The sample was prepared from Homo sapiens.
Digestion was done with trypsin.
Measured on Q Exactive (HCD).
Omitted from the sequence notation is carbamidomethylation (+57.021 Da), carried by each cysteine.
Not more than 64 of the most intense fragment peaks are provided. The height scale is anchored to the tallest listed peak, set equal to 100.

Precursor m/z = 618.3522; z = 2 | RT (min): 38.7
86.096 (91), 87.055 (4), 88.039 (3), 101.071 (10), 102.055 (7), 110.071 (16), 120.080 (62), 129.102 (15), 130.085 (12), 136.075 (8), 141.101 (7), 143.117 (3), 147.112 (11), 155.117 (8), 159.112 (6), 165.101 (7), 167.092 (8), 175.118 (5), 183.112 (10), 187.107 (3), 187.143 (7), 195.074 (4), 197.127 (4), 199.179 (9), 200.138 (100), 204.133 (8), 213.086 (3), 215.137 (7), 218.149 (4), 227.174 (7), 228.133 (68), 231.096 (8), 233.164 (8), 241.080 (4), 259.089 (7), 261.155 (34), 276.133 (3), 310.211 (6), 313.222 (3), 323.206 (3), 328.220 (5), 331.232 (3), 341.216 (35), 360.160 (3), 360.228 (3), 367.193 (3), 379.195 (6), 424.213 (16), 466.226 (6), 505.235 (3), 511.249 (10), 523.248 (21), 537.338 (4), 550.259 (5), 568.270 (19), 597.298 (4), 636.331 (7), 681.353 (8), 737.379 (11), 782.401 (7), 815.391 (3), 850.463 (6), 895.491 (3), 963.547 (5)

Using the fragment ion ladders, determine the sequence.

The precursor appears at m/z 618.3522 with charge 2+; its neutral mass is 1234.690 Da.

y series, reading in from the C-terminus, initial value water plus a proton (19.018):
y2 261.155: +242.137 = a gap that may be E + L/I, or K + N (this step gives no order)
y3 424.213: +163.058 = Y
y4 511.249: +87.036 = S
y5 568.270: +57.021 = G
y6 681.353: +113.083 = L/I
y7 782.401: +101.048 = T
y8 895.491: +113.090 = L/I
Final y -> MH+: 340.21 = a gap (residues unknown)

b series from the N-terminal end, starting value H+ (1.007):
b2 228.133: +227.126 = a gap that may be A + R, or L/I + N, or Q + V (this step gives no order)
b3 341.216: +113.083 = L/I

These singly charged ions give only part of the sequence: <gap 227.126>LLTLGSY<gap 242.137>. L stands for leucine or isoleucine, which have the same mass.

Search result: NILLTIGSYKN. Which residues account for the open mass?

227.126: NI, 227.127 by calculation
242.137: KN, 242.138 by calculation
Whole peptide: calculated 1234.692 Da, measured 1234.690.

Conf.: 0.99
Interpreted peaks: 86.096 is imm(L/I), 87.055 is a1, 136.075 is imm(Y), 187.143 is LT-CO internal, 197.127 is LT-H2O internal, 199.179 is IL-CO internal, 200.138 is a2, 215.137 is LT internal, 227.174 is IL internal, 228.133 is b2, 261.155 is y2, 310.211 is LLT-H2O internal, 313.222 is a3, 323.206 is b3-H2O, 328.220 is LLT internal, 341.216 is b3, 379.195 is SYK internal, 424.213 is y3, 511.249 is y4, 537.338 is b5-H2O, 550.259 is y5-H2O, 568.270 is y5, 681.353 is y6, 782.401 is y7, 895.491 is y8